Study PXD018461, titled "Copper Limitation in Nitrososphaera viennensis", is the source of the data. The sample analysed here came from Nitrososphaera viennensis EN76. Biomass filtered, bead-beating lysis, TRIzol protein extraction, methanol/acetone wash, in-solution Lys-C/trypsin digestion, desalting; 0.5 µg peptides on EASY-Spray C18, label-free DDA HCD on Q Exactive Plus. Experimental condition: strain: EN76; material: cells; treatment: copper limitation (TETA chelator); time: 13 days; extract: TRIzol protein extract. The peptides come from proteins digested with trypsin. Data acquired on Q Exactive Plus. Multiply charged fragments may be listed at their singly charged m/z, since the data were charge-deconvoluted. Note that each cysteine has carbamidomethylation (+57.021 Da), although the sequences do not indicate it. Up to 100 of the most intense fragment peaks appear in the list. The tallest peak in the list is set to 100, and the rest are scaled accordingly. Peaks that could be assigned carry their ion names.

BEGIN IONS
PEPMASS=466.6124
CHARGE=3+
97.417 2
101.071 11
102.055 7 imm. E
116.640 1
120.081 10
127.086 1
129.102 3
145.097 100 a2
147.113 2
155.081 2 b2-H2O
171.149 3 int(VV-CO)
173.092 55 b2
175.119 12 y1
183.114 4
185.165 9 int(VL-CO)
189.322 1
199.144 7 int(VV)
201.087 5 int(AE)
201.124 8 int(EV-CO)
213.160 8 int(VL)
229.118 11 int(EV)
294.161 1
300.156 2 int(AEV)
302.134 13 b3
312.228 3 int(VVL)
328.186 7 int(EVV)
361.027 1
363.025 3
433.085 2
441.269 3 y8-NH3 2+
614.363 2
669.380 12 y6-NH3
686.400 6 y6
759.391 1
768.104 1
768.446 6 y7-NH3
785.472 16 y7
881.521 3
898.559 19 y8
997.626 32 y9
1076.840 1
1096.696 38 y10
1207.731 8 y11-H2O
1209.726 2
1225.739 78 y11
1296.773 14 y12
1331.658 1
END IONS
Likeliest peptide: TAEVVLVGALNRR
Conf.: 0.99
Calculated mass: 1396.8150 Da | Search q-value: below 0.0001 | Organism: Nitrososphaera viennensis | Neutral mass: 1396.815 Da | Stretches of unproven order: G8-R12